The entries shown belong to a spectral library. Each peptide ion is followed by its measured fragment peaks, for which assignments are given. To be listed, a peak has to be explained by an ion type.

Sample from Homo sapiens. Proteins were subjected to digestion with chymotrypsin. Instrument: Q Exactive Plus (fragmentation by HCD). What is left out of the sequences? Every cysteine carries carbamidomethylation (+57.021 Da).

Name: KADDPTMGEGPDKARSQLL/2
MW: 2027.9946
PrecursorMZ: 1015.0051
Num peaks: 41
199.108 2 internal PT
297.155 2 b3-H2O
315.166 14 b3
412.183 6 b4-H2O
413.164 4 b4-NH3
430.193 100 b4
516.213 2 internal PTMGE
616.382 5 y5
628.295 5 b6
687.415 8 y6
701.360 2 y13²⁺
741.326 2 b7-H2O
759.332 11 b7
791.408 3 y15-H2O²⁺
791.905 5 y15-NH3²⁺
800.411 81 y15²⁺
815.509 28 y7
816.356 3 b8
848.921 3 y16-H2O²⁺
857.925 30 y16²⁺
884.407 2 b17-NH3²⁺
892.915 9 b17²⁺
906.931 2 y17-NH3²⁺
915.437 13 y17²⁺
940.937 2 b18-NH3²⁺
945.397 14 b9
949.456 16 b18²⁺
1002.413 3 b10
1006.001 26 p-H2O²⁺
1006.497 38 p-NH3²⁺
1027.588 6 y9
1084.611 24 y10
1213.655 5 y11
1214.491 15 b12
1270.676 18 y12
1342.603 3 b13
1401.723 5 y13
1581.804 2 y15-H2O
1582.787 3 y15-NH3
1599.819 64 y15
1714.838 5 y16
Assignment confidence: 99%